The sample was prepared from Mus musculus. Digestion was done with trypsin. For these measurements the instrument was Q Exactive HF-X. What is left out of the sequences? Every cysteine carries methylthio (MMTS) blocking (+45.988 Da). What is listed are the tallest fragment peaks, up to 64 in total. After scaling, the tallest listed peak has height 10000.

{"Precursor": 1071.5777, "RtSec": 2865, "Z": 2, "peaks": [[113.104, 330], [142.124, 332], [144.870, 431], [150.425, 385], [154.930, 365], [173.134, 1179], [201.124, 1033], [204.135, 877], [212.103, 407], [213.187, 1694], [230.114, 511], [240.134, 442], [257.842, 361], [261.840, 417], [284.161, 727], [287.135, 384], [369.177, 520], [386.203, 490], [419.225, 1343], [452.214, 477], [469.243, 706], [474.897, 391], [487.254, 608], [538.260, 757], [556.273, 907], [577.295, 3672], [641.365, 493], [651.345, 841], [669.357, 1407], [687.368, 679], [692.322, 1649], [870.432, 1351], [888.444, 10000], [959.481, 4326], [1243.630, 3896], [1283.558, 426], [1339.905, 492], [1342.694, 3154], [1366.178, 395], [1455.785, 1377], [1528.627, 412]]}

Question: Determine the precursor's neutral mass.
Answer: Mass (neutral) 2141.141 Da, computed as (m/z − 1.00728) × 2.

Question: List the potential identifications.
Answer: SLTQGSLIVGNLAPVN(deam)GTSQGK
Confidence in the match: very high, 99%
Other candidates: none

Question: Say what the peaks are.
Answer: 201.12 (b2), 204.14 (y2), 212.10 (TQ-H2O internal), 230.11 (TQ internal), 284.16 (b3-H2O), 287.14 (TQG internal), 369.18 (PVN(deam)G internal), 386.20 (QGSL internal), 419.23 (y4), 469.24 (b5-H2O), 487.25 (b5), 556.27 (b6-H2O), 577.30 (y6), 669.36 (b7-H2O), 687.37 (b7), 692.32 (y7), 870.43 (y9-H2O), 888.44 (y9), 959.48 (y10), 1243.63 (y13), 1342.69 (y14), 1455.79 (y15)

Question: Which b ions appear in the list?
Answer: b2, b5 and b7.

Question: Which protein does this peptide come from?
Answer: Basement membrane-specific heparan sulfate proteoglycan core protein (Hspg2, Q05793), residues 3083 to 3104.

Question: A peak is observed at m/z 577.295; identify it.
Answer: m/z 577.295 is y6: the last 6 residues (GTSQGK), charge 1+.